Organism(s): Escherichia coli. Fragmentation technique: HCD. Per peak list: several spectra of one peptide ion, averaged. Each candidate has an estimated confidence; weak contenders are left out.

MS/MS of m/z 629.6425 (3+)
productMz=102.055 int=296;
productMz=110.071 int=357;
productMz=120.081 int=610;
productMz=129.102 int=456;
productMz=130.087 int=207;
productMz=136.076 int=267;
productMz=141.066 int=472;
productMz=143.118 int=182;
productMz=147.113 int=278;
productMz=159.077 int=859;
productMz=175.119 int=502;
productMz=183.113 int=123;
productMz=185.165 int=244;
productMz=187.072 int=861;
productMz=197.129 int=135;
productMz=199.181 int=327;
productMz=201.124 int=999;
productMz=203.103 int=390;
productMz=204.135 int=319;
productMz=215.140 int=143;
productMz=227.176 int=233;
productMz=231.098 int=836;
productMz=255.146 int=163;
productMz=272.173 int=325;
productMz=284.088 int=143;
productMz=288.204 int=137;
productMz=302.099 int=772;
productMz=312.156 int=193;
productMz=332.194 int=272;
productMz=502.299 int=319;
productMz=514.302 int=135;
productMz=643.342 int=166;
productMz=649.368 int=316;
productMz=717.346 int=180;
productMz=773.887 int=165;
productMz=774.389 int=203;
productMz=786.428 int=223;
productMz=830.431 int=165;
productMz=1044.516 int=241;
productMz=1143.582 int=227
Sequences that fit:
- GEDITEVVEEHFGIGAGK, 0.99
Mods: none
Monoisotopic mass: 1885.9058 Da
Explained intensity: 61%
Backbone bonds with an ion: 10 of 17
From protein: Serine transporter SdaC (sdaC, P0AAD6)
Residues: 82-99
Annotated peaks:
productMz=102.055 int=296 id=immonium E;
productMz=110.071 int=357 id=immonium H;
productMz=120.081 int=610 id=immonium F;
productMz=129.102 int=456 id=y1-H2O+;
productMz=130.087 int=207 id=y1-NH3+;
productMz=136.076 int=267 id=?;
productMz=141.066 int=472 id=?;
productMz=143.118 int=182 id=?;
productMz=147.113 int=278 id=y1+;
productMz=159.077 int=859 id=a2+;
productMz=175.119 int=502 id=?;
productMz=183.113 int=123 id=?;
productMz=185.165 int=244 id=?;
productMz=187.072 int=861 id=b2+;
productMz=197.129 int=135 id=int(IT-H2O);
productMz=199.181 int=327 id=?;
productMz=201.124 int=999 id=?;
productMz=203.103 int=390 id=int(TE-CO);
productMz=204.135 int=319 id=y2+;
productMz=215.140 int=143 id=int(IT);
productMz=227.176 int=233 id=?;
productMz=231.098 int=836 id=int(TE);
productMz=255.146 int=163 id=?;
productMz=272.173 int=325 id=?;
productMz=284.088 int=143 id=b3-H2O+;
productMz=288.204 int=137 id=?;
productMz=302.099 int=772 id=b3+;
productMz=312.156 int=193 id=?;
productMz=332.194 int=272 id=y4+;
productMz=502.299 int=319 id=y6+;
productMz=514.302 int=135 id=?;
productMz=643.342 int=166 id=?;
productMz=649.368 int=316 id=y7+;
productMz=717.346 int=180 id=?;
productMz=773.887 int=165 id=?;
productMz=774.389 int=203 id=?;
productMz=786.428 int=223 id=y8+;
productMz=830.431 int=165 id=?;
productMz=1044.516 int=241 id=y10+;
productMz=1143.582 int=227 id=y11+